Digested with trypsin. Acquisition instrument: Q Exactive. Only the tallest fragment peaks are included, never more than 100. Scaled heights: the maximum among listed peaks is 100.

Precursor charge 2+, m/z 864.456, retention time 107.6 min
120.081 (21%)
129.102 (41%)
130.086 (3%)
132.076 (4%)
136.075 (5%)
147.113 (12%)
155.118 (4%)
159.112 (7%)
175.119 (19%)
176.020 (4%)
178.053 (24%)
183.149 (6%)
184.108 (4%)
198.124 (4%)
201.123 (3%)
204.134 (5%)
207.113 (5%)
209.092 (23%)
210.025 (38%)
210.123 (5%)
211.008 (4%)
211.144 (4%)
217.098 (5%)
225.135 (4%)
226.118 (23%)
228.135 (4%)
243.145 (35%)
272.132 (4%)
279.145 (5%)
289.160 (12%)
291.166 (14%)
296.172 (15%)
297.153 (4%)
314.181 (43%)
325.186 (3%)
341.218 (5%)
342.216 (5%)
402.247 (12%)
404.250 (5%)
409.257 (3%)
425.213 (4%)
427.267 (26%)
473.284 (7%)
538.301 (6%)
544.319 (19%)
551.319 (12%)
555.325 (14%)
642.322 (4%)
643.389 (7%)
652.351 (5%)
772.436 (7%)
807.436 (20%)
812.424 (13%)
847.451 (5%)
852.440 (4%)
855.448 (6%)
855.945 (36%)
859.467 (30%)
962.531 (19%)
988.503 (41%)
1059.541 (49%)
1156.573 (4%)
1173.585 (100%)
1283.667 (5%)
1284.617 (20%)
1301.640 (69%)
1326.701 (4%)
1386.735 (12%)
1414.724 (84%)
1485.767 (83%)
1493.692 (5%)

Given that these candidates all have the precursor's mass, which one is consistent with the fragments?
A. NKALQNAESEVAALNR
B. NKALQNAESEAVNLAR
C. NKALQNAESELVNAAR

The answer is NKALQNAESEVAALNR, option A. Counting the matched b and y ions gives 19 for A, 17 for B and 15 for C.

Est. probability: 0.99
Labelled peaks:
y11+	1173.585
y13+	1414.724
y14+	1485.767
y12+	1301.640
y10+	1059.541
b3+	314.181
y9+	988.503
p-NH3++	855.945
b2+	243.145
y8+	859.467
b4+	427.267
b2-NH3+	226.118
y12-NH3+	1284.617
y15++	807.436
y5+	544.319
y1+	175.119
b3-H2O+	296.172
b5+	555.325
y2+	289.160
y3+	402.247
y7+	772.436
y4+	473.284
y6+	643.389
b5-NH3+	538.301
p-H2O++	855.448
b6-NH3+	652.351
y12-H2O++	642.322
y11-NH3+	1156.573
internal LN	228.135
y2-NH3+	272.132
b2-H2O+	225.135
b3-NH3+	297.153
b4-H2O+	409.257
Another precursor seems to contribute: FSADDDNPNSIFISGK, 2+, precursor 863.90. Ions: y1+ 147.113, y2+ 204.134, y3+ 291.166, y4+ 404.250, y5+ 551.319, y9+ 962.531